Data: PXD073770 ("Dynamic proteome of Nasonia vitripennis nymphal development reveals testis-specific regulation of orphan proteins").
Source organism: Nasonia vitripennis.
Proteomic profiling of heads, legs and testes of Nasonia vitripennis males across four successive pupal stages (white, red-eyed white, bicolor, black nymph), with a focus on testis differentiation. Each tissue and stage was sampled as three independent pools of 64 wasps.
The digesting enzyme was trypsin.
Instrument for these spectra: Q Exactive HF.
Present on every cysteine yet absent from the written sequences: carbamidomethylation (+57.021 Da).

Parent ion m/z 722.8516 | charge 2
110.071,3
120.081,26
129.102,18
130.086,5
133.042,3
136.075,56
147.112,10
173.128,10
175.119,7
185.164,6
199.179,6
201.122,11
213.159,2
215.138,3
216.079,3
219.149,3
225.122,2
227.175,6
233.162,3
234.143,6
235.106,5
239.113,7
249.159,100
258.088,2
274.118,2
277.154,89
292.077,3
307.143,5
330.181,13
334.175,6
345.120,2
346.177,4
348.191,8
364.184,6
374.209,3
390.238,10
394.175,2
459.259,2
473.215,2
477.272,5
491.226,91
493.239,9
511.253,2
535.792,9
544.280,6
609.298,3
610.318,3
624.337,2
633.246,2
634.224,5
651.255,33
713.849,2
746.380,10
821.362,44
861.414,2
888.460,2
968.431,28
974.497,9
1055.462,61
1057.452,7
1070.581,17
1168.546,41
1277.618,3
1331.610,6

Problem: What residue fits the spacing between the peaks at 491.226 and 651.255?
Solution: Observed difference: 160.029. Matching residue: cysteine (C) with carbamidomethylation. Residue mass: 160.031.

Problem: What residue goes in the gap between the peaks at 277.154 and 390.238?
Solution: The residue mass of leucine or isoleucine (L/I) is 113.084, which matches the gap of 113.084.

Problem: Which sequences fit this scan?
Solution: IYLSFVACPCSK (prob. 99%)

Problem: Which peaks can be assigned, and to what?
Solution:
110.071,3 [unassigned]
120.081,26 [imm(F)]
129.102,18 [y1-H2O]
130.086,5 [y1-NH3]
133.042,3 [imm(C(cam))]
136.075,56 [imm(Y)]
147.112,10 [y1]
173.128,10 [internal-LS-CO]
175.119,7 [unassigned]
185.164,6 [unassigned]
199.179,6 [unassigned]
201.122,11 [internal-LS]
213.159,2 [unassigned]
215.138,3 [unassigned]
216.079,3 [unassigned]
219.149,3 [unassigned]
225.122,2 [unassigned]
227.175,6 [unassigned]
233.162,3 [unassigned]
234.143,6 [y2]
235.106,5 [internal-SF]
239.113,7 [unassigned]
249.159,100 [a2]
258.088,2 [internal-CP]
274.118,2 [unassigned]
277.154,89 [b2]
292.077,3 [unassigned]
307.143,5 [unassigned]
330.181,13 [internal-LSF-H2O]
334.175,6 [internal-SFV]
345.120,2 [internal-PCS]
346.177,4 [internal-YLS-H2O]
348.191,8 [internal-LSF]
364.184,6 [internal-YLS]
374.209,3 [unassigned]
390.238,10 [b3]
394.175,2 [y3]
459.259,2 [b4-H2O]
473.215,2 [y4-H2O]
477.272,5 [b4]
491.226,91 [y4]
493.239,9 [unassigned]
511.253,2 [internal-YLSF]
535.792,9 [unassigned]
544.280,6 [unassigned]
609.298,3 [unassigned]
610.318,3 [unassigned]
624.337,2 [b5]
633.246,2 [y5-H2O]
634.224,5 [y5-NH3]
651.255,33 [y5]
713.849,2 [prec-H2O++]
746.380,10 [unassigned]
821.362,44 [y7]
861.414,2 [unassigned]
888.460,2 [unassigned]
968.431,28 [y8]
974.497,9 [unassigned]
1055.462,61 [y9]
1057.452,7 [unassigned]
1070.581,17 [unassigned]
1168.546,41 [y10]
1277.618,3 [unassigned]
1331.610,6 [y11]